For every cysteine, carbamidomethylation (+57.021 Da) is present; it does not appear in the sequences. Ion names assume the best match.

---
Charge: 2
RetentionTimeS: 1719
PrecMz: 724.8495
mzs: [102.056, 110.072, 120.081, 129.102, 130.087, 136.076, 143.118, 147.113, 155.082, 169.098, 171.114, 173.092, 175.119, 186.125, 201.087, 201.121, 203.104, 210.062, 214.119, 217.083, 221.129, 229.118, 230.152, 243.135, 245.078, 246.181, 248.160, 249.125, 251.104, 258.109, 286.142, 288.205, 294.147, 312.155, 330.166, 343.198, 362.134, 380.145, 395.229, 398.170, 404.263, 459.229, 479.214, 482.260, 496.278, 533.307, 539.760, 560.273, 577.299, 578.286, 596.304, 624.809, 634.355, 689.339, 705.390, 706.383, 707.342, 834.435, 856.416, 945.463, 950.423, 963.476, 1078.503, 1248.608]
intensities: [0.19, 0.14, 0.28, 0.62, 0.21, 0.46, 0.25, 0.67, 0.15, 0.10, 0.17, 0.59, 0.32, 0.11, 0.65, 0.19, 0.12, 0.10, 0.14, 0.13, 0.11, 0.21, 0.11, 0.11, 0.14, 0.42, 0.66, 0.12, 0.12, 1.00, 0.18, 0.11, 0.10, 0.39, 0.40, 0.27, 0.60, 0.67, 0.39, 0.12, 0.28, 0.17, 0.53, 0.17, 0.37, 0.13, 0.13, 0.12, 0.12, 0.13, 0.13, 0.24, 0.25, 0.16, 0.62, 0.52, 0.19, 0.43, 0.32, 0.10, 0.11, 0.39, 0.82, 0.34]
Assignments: 147.113 y1, 404.263 y3, 533.307 y4, 634.355 y5, 705.390 y6, 834.435 y7, 963.476 y8, 1078.503 y9, 539.760 y9(2+), 596.304 y10(2+), 1248.608 y11, 624.809 y11(2+), 689.339 y12(2+), 201.087 b2, 258.109 b3, 129.102 y1-H2O, 130.087 y1-NH3, 945.463 y8-H2O, 173.092 a2, 286.142 internal-GLD, 102.056 imm(E)
Best hit: AEGLDEEATETRK (secure)
Mods: none
Calculated monoisotopic mass: 1447.6791 Da
Precursor mass error: +3.7 ppm
Bonds covered: 11 of 12
Source protein: Cell division cycle 5-like protein (cdc-5l, G5EFC4)
Residues the ladder does not order: T11-R12

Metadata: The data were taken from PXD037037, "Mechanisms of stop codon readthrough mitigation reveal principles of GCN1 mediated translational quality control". The study covers Caenorhabditis elegans and Homo sapiens. Proteins were subjected to digestion with trypsin. Spectra were acquired by HCD fragmentation; the instrument was Q Exactive HF.